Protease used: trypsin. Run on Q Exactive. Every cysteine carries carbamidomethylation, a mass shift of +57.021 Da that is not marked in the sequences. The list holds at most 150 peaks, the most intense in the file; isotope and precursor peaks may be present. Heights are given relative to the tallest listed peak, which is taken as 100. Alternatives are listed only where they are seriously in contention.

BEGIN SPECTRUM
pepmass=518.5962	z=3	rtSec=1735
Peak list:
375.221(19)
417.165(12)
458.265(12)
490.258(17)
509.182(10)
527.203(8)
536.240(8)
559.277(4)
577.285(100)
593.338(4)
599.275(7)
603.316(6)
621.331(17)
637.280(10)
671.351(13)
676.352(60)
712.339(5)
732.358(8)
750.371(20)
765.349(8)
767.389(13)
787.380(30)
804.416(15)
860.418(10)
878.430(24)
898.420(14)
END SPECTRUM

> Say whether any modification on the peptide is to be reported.
None.

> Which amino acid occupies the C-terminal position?
It is lysine (K).

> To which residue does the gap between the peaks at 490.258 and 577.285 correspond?
A residue mass of 87.032, that of serine (S), matches the observed gap of 87.027.

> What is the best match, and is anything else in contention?
LKTDYEQVSDDIK
Confidence in the match: 99%

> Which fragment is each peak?
375.221 y3 | 490.258 y4 | 577.285 y5 | 676.352 y6 | 804.416 y7 | 458.265 b4 | 621.331 b5 | 750.371 b6 | 878.430 b7 | 559.277 y5-H2O | 787.380 y7-NH3 | 712.339 y12-NH3++ | 603.316 b5-H2O | 732.358 b6-H2O | 860.418 b7-H2O | 417.165 int. VSDD

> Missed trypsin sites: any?
1, on the C-terminal side of K2.

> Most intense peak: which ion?
m/z: 577.285 | Ion: y5 | Description: the last 5 residues (SDDIK), charge 1+

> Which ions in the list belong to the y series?
y3, y4, y5, y6 and y7.